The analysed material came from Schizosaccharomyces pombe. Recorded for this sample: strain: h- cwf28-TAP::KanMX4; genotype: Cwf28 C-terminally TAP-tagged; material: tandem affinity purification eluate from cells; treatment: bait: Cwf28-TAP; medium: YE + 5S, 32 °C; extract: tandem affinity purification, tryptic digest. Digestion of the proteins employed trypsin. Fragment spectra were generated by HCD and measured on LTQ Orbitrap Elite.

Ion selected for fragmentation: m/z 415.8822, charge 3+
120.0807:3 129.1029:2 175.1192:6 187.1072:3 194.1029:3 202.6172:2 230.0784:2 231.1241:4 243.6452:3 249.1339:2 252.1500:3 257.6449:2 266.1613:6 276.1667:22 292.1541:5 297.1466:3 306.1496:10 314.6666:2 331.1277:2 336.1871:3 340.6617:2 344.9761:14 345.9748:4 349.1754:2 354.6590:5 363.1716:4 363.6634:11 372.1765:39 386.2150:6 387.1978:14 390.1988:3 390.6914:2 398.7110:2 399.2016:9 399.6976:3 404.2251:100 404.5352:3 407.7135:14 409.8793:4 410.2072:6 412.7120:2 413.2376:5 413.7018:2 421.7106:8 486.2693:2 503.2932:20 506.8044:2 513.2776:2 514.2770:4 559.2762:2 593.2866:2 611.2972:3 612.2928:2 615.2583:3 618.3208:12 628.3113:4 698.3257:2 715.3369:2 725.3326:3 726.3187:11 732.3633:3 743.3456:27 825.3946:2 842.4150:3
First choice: KHFTNDVQTR
Assignment confidence: very high, 99%
Runners-up: none
PTMs: none; Chemical formula: C53H84N18O17; Share of listed intensity explained: 76%; Cleavages seen: 8 of 9; Source protein: Protein kinase dsk1 (dsk1, P36616); Organism: Schizosaccharomyces pombe; Neutral mass: 1244.625 Da; Residues whose order the peaks leave open: F3-T4
Assigned peaks:
mz,ion
175.1192,y(1)
276.1667,y(2)
404.2251,y(3)
202.6172,y(3)^2
503.2932,y(4)
252.1500,y(4)^2
618.3208,y(5)
732.3633,y(6)
559.2762,y(9)^2
266.1613,b(2)
514.2770,b(4)
257.6449,b(4)^2
314.6666,b(5)^2
743.3456,b(6)
372.1765,b(6)^2
842.4150,b(7)
421.7106,b(7)^2
386.2150,y(3)-18
387.1978,y(3)-17
194.1029,y(3)-17^2
486.2693,y(4)-17
715.3369,y(6)-17
249.1339,b(2)-17
611.2972,b(5)-17
306.1496,b(5)-17^2
725.3326,b(6)-18
726.3187,b(6)-17
363.1716,b(6)-18^2
363.6634,b(6)-17^2
825.3946,b(7)-17
409.8793,prec-18^3
410.2072,prec-17^3
230.0784,ND internal
120.0807,imm(F)